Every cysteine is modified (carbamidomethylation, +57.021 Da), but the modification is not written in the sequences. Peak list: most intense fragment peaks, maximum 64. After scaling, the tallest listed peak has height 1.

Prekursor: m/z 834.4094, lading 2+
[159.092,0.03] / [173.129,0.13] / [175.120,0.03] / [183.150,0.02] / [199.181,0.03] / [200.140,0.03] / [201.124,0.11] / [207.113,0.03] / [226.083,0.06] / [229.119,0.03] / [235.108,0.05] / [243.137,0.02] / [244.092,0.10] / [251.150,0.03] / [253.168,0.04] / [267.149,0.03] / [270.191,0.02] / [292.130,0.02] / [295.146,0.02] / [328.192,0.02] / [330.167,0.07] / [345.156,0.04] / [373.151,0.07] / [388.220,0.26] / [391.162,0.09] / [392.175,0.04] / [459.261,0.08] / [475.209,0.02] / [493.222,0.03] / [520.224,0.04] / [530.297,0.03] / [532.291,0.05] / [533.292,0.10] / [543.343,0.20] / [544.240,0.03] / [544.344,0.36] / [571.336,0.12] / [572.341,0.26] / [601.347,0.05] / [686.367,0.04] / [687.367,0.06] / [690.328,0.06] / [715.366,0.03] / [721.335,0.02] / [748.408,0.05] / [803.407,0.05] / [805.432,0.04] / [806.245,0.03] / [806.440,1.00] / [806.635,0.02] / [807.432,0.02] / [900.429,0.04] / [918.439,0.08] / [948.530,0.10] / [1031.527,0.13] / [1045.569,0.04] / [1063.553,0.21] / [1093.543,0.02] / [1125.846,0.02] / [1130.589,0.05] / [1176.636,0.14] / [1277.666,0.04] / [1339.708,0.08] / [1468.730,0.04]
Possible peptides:
#1 ENFFVLDICAAPGSK: 99%
Elemental formula: C75H114N18O23S
Calculated mass: 1666.8025 Da
Mass error: +1.1 ppm
Intensity explained: 23%
Cleavages seen: 10 of 14
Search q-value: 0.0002
Precursor neutral mass: 1666.804 Da
Stretches of unproven order: E1-N2, P12-K15
Assigned peaks:
y4 388.22
y5 459.26
y6 530.30
y7 690.33
y8 803.41
y9 918.44
y10 1031.53
y11 1130.59
y12 1277.67
b2 244.09
b3 391.16
y9-H2O 900.43
b2-H2O 226.08
b3-H2O 373.15
b4-H2O 520.22

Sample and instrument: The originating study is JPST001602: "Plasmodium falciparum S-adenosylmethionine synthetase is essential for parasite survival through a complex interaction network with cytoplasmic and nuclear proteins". Protease: trypsin. Fragmented using HCD.